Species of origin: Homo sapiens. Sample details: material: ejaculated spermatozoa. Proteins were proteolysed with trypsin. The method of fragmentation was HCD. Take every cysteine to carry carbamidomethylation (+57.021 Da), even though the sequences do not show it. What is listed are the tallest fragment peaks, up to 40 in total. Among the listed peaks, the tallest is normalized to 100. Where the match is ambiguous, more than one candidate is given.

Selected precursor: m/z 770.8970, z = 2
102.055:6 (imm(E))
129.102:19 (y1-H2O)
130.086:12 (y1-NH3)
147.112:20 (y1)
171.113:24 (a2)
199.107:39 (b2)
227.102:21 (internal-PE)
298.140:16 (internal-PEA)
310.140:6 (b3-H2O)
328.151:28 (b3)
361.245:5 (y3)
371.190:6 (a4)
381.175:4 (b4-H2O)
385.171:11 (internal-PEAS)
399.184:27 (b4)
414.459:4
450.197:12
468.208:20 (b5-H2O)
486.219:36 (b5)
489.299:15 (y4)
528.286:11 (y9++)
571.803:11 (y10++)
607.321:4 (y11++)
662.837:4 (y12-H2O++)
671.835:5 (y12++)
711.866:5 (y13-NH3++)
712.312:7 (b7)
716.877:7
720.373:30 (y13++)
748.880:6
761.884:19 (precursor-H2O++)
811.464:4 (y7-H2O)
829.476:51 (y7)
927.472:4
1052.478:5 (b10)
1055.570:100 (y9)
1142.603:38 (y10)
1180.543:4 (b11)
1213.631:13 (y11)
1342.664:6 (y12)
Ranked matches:
1. TPEASPEPKDQTLK: very strong, 99%
Mods: none; Molecular formula: C66H109N17O25; Precursor mass error: +0.9 ppm; Measured neutral mass: 1539.779 Da; Residues whose order the peaks leave open: P6-E7, P8-D10, T12-L13